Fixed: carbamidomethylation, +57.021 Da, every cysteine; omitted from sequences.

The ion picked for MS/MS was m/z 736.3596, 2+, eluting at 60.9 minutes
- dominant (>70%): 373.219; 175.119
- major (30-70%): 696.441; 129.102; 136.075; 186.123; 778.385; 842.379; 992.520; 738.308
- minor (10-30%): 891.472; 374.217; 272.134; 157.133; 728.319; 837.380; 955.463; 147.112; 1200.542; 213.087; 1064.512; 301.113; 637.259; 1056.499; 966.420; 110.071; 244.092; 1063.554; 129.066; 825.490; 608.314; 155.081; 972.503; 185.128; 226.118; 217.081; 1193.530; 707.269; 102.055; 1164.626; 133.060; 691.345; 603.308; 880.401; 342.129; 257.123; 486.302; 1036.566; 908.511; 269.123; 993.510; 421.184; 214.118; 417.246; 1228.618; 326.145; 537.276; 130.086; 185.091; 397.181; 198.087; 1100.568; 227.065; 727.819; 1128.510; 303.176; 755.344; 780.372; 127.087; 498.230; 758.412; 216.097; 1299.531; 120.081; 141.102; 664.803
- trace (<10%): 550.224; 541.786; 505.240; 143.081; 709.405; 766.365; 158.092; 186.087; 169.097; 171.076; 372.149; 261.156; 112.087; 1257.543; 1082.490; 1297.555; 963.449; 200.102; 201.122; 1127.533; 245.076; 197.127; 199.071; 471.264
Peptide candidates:
1. DQGAQM(+15.99)EPLLPTR: 0.90
Mods: oxidation on M6; Molecular formula: C61H102N18O22S; Error: -6.1 ppm; From protein: Sodium-driven chloride bicarbonate exchanger (Slc4a10, Q5DTL9); Residues: 5-17; Species: Mus musculus; Measured neutral mass: 1470.705 Da; Stretches of unproven order: D1-Q2, P8-L9, P11-T12
Ions assigned: immonium E (102.055), immonium R-NH3 (112.087), y(1)-NH3 (158.092), y(1) (175.119), a(2) (216.097), b(2)-NH3 (227.065), b(2) (244.092), b(3) (301.113), b(4) (372.149), y(3) (373.219), y(4) (486.302), y(9)-H2O++ (541.786), y(6) (696.441), y(7) (825.490), y(8) (972.503), b(10)-NH3 (1082.490), y(9) (1100.568), y(11)-CH4SO (1164.626), y(11) (1228.618)
Probably mixed in: AGAGSATLSM(+15.99)AYAGAR/2 at m/z 735.85, with b(2) (129.066), b(3) (200.102), b(4) (257.123), y(3) (303.176), y(5) (537.276), y(6) (608.314), y(7) (755.344), y(8) (842.379), y(9) (955.463)

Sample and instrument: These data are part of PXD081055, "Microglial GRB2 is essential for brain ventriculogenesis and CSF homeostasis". The sample was prepared from Mus musculus. The sample: material: whole brain; genotype: wild type (Grb2 fl/fl control). The digest was prepared with trypsin. Spectra from Q Exactive Plus, fragmentation method HCD.